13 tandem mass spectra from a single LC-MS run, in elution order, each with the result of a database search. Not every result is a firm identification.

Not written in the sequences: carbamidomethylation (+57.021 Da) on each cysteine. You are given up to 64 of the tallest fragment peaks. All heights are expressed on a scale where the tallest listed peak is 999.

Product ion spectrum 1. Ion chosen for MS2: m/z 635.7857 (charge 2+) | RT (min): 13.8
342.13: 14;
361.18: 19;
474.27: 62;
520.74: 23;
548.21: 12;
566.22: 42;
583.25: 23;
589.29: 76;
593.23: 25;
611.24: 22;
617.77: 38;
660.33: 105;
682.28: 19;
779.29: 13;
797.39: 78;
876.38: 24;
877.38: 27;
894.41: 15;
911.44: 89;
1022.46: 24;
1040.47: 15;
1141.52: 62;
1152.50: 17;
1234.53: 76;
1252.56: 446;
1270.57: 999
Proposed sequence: ETENHADLADR
Probability: 0.99
Modifications: none
Chemical formula: C50H79N17O22
Precursor error: -1.3 ppm
Taxon: Caulobacter vibrioides
Annotation:
342.13,b3-18
361.18,y3
474.27,y4
520.74,y9^2
583.25,a5
589.29,y5
593.23,b5-18
611.24,b5
660.33,y6
682.28,b6
779.29,b7-18
797.39,y7
894.41,y8-17
911.44,y8
1022.46,y9-18
1040.47,y9
1141.52,y10
1270.57,parent

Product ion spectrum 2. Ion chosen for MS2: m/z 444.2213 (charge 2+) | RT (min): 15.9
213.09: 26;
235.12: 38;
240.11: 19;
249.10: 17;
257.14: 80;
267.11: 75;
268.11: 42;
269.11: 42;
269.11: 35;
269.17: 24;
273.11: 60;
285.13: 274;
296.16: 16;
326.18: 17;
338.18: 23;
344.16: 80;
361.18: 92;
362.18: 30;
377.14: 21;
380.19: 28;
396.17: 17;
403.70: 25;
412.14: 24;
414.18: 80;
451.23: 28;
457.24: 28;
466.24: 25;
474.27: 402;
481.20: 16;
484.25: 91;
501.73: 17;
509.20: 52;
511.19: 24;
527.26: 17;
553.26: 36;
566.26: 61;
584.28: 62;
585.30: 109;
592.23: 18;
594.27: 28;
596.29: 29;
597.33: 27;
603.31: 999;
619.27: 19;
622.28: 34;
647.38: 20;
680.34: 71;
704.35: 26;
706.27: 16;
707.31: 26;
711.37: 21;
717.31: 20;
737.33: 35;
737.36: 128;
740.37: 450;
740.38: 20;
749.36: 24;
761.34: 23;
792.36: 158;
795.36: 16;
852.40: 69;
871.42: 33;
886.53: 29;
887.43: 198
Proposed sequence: FHEIADR
Probability: 0.99
Modifications: none
Chemical formula: C39H58N12O12
Precursor error: -1.9 ppm
Taxon: Caulobacter vibrioides
Annotation:
249.10,int. HE-18
257.14,a2
267.11,int. HE
285.13,b2
344.16,y3-17
361.18,y3
362.18,y6-17^2
380.19,int. HEI
396.17,b3-18
414.18,b3
451.23,int. HEIA
457.24,y4-17
474.27,y4
527.26,b4
585.30,y5-18
603.31,y5
740.37,y6

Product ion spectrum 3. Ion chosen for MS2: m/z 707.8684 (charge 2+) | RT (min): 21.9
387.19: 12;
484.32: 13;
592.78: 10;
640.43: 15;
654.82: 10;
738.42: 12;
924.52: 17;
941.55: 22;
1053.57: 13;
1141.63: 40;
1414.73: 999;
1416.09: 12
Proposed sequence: SGEAESVDRPVLR
Probability: 0.90
Modifications: none
Chemical formula: C58H99N19O22
Precursor error: +0.7 ppm
Taxon: Caulobacter vibrioides
Annotation:
484.32,y4
640.43,y5
738.42,y6-17
924.52,y8-17
941.55,y8
1053.57,y9-17
1141.63,y10
1414.73,parent

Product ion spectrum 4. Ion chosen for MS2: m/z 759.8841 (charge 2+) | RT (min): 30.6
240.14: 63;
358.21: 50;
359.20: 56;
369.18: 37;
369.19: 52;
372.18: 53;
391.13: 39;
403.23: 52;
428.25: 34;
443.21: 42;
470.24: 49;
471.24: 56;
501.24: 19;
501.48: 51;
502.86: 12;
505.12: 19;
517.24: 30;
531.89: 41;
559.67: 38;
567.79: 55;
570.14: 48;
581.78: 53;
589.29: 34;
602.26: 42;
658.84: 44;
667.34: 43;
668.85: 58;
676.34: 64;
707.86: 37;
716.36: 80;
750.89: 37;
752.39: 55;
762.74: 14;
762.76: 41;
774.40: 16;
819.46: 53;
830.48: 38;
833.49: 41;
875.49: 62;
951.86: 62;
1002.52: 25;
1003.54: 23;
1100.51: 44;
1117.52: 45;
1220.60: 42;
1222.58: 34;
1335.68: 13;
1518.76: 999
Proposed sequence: NALSMGDLKGEVER
Probability: 0.90
Modifications: none
Chemical formula: C62H107N19O23S
Precursor error: +1.9 ppm
Taxon: Caulobacter vibrioides
Annotation:
369.18,b4-17
403.23,y3
517.24,b5
589.29,y5
658.84,y12-17^2
667.34,y12^2
750.89,parent-18^2
830.48,y7
1002.52,y9
1220.60,y11
1518.76,parent

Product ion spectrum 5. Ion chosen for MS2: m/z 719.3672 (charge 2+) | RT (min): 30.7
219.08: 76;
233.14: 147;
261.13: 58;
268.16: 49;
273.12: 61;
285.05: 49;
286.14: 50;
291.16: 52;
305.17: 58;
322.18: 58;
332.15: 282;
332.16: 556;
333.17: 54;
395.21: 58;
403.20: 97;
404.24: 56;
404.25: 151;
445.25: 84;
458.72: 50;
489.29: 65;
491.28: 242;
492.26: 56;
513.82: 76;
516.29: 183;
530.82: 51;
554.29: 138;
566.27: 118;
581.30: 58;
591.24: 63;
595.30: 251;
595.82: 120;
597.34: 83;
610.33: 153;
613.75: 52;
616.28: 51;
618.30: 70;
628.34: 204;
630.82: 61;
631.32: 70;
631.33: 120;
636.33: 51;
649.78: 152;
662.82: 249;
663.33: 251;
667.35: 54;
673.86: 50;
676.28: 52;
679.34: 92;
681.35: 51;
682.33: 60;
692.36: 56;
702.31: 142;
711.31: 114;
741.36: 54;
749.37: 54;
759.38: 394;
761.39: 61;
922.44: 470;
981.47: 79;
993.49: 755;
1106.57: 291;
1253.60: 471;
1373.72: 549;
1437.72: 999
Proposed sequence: IAM[Oxidation]IAYMHSLGSK
Probability: 0.99
Modifications: oxidation on M3
Chemical formula: C63H104N16O18S2
Precursor error: +3.0 ppm
Taxon: Caulobacter vibrioides
Annotation:
261.13,int. M[Oxidation]I
268.16,b3-64
332.16,b3
395.21,int. HSLG
403.20,int. AM[Oxidation]IA
404.25,y4
445.25,b4
491.28,y5
516.29,b5
610.33,y6-18
618.30,y11-18^2
628.34,y6
630.82,y12-64^2
662.82,y12^2
663.33,y12^2 13C
679.34,b6
741.36,y7-18
759.38,y7
922.44,y8
993.49,y9
1106.57,y10
1253.60,y11
1437.72,parent

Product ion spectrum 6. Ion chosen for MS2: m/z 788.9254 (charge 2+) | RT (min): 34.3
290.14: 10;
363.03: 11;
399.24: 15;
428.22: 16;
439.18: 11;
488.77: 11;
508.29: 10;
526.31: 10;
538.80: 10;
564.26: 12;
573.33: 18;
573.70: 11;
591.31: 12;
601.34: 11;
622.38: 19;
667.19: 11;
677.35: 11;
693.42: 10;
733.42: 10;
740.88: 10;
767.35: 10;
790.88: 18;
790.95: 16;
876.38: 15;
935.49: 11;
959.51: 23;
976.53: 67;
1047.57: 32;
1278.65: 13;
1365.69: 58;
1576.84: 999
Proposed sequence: VLWMAPEGAPPRPR
Probability: 0.90
Modifications: none
Chemical formula: C72H113N21O17S
Precursor error: +1.2 ppm
Taxon: Caulobacter vibrioides
Annotation:
399.24,b3
488.77,y9^2
508.29,y4-17
622.38,y5
693.42,y6
733.42,y7-17
959.51,y9-17
976.53,y9
1047.57,y10
1576.84,parent

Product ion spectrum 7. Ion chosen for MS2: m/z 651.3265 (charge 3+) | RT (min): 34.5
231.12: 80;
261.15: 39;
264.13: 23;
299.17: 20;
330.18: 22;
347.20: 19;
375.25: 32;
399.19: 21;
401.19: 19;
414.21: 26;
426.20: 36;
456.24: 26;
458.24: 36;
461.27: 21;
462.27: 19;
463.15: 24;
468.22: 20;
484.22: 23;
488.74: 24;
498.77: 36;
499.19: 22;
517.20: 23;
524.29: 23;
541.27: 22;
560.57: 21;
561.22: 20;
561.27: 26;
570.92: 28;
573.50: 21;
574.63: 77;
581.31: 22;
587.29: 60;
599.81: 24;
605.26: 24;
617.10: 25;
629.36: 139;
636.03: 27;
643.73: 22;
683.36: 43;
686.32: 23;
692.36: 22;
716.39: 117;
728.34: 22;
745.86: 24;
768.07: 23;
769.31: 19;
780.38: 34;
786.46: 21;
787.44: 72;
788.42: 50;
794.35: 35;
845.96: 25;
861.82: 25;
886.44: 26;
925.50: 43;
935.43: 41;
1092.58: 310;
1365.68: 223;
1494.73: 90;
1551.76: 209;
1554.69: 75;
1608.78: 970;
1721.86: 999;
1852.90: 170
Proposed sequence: VMIGGEWSPAHASPASIGGK
Probability: 0.99
Modifications: none
Chemical formula: C86H134N24O26S
Precursor error: -2.3 ppm
Taxon: Caulobacter vibrioides
Annotation:
231.12,b2
261.15,y3
458.24,b5
461.27,y5
561.27,int. PAHASP
581.31,y13-18^2
587.29,b6
629.36,y7
716.39,y8
787.44,y9
1092.58,y12
1365.68,y14
1494.73,y15
1551.76,y16
1608.78,y17
1721.86,y18
1852.90,y19

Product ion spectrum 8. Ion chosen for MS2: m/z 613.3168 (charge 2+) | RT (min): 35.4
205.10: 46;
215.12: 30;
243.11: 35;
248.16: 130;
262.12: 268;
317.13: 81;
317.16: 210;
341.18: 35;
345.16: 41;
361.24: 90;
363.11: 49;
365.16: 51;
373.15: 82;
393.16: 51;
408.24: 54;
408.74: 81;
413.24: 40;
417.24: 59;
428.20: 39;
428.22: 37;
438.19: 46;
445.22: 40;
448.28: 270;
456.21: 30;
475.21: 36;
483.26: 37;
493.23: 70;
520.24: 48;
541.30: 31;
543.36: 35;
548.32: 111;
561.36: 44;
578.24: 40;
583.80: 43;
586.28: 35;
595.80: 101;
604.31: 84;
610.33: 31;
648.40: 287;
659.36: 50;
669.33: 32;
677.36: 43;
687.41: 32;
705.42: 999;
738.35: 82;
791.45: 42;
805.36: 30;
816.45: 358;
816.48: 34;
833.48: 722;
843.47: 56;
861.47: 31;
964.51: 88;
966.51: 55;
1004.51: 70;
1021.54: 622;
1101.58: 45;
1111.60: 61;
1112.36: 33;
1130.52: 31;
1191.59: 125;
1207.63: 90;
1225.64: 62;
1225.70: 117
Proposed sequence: GFGMQGSLSLTK
Probability: 0.99
Modifications: none
Chemical formula: C53H88N14O17S
Precursor error: +1.5 ppm
Taxon: Caulobacter vibrioides
Annotation:
205.10,b2
248.16,y2
262.12,b3
317.13,int. GMQ
361.24,y3
365.16,a4
393.16,b4
408.24,y8-18^2
417.24,y8^2
448.28,y4
543.36,y5-18
561.36,y5
578.24,b6
604.31,parent-18^2
648.40,y6
687.41,y7-18
705.42,y7
816.45,y8-17
833.48,y8
964.51,y9
1004.51,y10-17
1021.54,y10

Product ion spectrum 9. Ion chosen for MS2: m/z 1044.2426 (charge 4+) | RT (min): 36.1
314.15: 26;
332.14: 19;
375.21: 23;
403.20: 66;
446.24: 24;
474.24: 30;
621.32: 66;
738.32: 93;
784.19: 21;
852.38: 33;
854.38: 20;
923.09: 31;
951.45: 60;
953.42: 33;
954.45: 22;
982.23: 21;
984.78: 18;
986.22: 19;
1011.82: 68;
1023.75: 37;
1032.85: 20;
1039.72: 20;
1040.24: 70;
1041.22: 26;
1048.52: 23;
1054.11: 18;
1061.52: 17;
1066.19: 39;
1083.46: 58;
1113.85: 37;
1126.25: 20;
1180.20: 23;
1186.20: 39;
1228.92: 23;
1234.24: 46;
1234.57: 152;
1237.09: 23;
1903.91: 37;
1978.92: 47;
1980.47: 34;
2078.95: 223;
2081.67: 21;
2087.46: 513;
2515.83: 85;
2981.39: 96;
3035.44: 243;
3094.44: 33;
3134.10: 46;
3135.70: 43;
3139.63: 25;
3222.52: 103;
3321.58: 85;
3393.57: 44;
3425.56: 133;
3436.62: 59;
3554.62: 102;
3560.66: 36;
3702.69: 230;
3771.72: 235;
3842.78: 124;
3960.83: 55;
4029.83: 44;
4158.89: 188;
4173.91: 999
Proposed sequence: MSLAAFQSNTGVGFREDTCARPTPGAGAQIETNPGNCYK
Probability: 0.60
Annotation:
314.15,b3-18
375.21,a4
403.20,b4
474.24,b5
621.32,b6
738.32,y6
852.38,y7
953.42,y8
1039.72,parent-18^4
1234.24,y34^3
1234.57,y34^3 13C
2087.46,parent^2
3425.56,y32
3436.62,b33
3771.72,y35
3842.78,y36
4173.91,parent

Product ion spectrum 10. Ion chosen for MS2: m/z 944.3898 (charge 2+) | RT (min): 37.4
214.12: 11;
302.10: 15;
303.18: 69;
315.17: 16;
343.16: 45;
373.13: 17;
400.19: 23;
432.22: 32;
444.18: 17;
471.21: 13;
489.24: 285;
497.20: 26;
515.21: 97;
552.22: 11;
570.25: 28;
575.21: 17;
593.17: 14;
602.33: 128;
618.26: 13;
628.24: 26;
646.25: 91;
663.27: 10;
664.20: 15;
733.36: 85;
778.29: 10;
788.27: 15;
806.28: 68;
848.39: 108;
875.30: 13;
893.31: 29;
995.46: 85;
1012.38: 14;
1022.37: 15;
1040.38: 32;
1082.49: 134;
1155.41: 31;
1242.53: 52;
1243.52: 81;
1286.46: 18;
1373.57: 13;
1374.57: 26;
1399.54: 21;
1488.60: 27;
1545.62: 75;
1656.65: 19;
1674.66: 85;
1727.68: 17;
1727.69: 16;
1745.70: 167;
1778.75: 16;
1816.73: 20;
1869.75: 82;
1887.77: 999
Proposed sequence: AAAEGDMCSFDMLGEGAR
Probability: 0.99
Modifications: only the fixed ones
Chemical formula: C75H118N22O29S3
Precursor error: +2.8 ppm
Taxon: Caulobacter vibrioides
Annotation:
214.12,b3
302.10,int. EGD
303.18,y3
315.17,a4
343.16,b4
373.13,int. AEGD
400.19,b5
432.22,y4
489.24,y5
497.20,b6-18
515.21,b6
602.33,y6
618.26,a7
628.24,b7-18
646.25,b7
733.36,y7
778.29,a8
788.27,b8-18
806.28,b8
848.39,y8
875.30,b9-18
893.31,b9
995.46,y9
1012.38,a10
1022.37,b10-18
1040.38,b10
1082.49,y10
1155.41,b11
1242.53,y11
1286.46,b12
1373.57,y12
1399.54,b13
1488.60,y13
1545.62,y14
1656.65,y15-18
1674.66,y15
1727.68,y16-18
1745.70,y16
1816.73,y17
1887.77,parent

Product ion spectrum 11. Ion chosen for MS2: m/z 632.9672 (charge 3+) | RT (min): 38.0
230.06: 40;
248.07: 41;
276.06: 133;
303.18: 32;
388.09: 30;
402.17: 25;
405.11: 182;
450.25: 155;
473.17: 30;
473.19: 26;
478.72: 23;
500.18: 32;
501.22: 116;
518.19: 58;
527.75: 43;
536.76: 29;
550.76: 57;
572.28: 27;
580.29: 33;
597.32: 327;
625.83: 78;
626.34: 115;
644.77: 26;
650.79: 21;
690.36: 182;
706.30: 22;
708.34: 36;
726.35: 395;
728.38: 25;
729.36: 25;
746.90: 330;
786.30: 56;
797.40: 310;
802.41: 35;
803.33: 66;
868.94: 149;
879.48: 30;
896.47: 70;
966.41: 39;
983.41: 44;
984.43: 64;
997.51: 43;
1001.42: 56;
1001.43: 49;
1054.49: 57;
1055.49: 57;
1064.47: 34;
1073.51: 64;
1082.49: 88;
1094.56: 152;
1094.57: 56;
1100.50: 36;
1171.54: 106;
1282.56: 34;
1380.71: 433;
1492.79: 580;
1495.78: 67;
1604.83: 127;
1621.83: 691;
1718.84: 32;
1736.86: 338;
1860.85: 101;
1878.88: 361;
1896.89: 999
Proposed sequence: CDELERPTVAEFFQR
Probability: 0.99
Modifications: only the fixed ones
Chemical formula: C82H125N23O27S
Precursor error: -2.0 ppm
Taxon: Caulobacter vibrioides
Annotation:
248.07,a2
276.06,b2
303.18,y2
402.17,b6^2
405.11,b3
450.25,y3
500.18,b4-18
501.22,b8^2
518.19,b4
550.76,b9^2
580.29,y4-17
597.32,y4
625.83,y10^2
626.34,y10^2 13C
650.79,b11^2
690.36,y11^2
708.34,y5-18
726.35,y5
746.90,y12^2
786.30,b6-17
797.40,y6
802.41,y13-18^2
803.33,b6
868.94,y14^2
896.47,y7
983.41,b8-18
997.51,y8
1001.43,b8
1082.49,b9-18
1094.56,y9
1100.50,b9
1171.54,b10
1282.56,b11-18
1492.79,y12
1604.83,y13-17
1621.83,y13
1718.84,y14-18
1736.86,y14
1896.89,parent

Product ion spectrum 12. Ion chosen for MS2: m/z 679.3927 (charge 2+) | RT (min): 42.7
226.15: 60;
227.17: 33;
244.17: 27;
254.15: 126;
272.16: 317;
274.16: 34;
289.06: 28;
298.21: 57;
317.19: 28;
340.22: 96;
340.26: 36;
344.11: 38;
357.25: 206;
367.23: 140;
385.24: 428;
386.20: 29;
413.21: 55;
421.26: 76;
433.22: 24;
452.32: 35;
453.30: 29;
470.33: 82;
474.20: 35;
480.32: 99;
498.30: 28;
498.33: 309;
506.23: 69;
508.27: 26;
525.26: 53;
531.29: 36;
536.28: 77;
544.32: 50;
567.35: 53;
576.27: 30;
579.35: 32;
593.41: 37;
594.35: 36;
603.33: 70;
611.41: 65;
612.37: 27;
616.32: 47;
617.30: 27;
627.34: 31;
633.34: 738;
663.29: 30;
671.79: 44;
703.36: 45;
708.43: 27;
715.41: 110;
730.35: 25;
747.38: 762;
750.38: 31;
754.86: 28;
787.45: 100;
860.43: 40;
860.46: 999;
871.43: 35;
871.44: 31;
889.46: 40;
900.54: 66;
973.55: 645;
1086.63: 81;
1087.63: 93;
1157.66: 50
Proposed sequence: LSALIINPDFVR
Probability: 0.99
Modifications: none
Chemical formula: C63H104N16O17
Precursor error: -4.2 ppm
Taxon: Caulobacter vibrioides
Annotation:
244.17,a3
254.15,b3-18
272.16,b3
298.21,int. ALI
357.25,a4
367.23,b4-18
385.24,b4
421.26,y3
480.32,b5-18
498.33,b5
536.28,y4
579.35,y10^2
593.41,b6-18
611.41,b6
633.34,y5
708.43,b7-17
730.35,y6-17
747.38,y6
860.46,y7
973.55,y8
1086.63,y9
1157.66,y10

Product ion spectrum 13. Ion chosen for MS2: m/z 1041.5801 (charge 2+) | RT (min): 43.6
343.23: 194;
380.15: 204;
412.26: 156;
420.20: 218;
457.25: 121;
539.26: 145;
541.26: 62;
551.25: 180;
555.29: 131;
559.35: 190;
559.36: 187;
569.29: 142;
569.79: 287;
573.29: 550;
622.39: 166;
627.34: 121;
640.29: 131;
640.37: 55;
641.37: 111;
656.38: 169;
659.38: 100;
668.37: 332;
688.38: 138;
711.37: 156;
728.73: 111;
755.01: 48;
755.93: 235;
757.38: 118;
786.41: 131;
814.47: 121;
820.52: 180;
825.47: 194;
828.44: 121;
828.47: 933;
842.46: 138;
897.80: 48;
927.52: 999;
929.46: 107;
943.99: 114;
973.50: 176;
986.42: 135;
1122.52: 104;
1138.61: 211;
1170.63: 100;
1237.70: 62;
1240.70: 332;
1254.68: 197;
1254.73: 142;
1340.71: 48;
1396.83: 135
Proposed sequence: LASVSDIGVAEIVPGDAVLTR
Probability: 0.90
Modifications: none
Chemical formula: C91H156N24O31
Precursor error: +4.2 ppm
Taxon: Caulobacter vibrioides
Annotation:
555.29,b6-18
559.35,y5
573.29,b6
656.38,y6-18
668.37,b7-18
814.47,a9
828.47,y8
842.46,b9
927.52,y9
1240.70,y12
1254.68,b13

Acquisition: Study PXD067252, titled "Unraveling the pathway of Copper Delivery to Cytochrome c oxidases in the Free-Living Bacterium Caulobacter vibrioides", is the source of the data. Species: Caulobacter vibrioides NA1000. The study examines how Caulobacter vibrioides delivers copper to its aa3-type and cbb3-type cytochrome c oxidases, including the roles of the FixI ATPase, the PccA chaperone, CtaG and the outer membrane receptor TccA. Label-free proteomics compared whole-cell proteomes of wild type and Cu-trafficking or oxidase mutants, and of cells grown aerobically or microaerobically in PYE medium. Sample details: strain: NA1000; material: whole cells. Peptides were produced with trypsin as the protease. Which instrument? timsTOF Pro.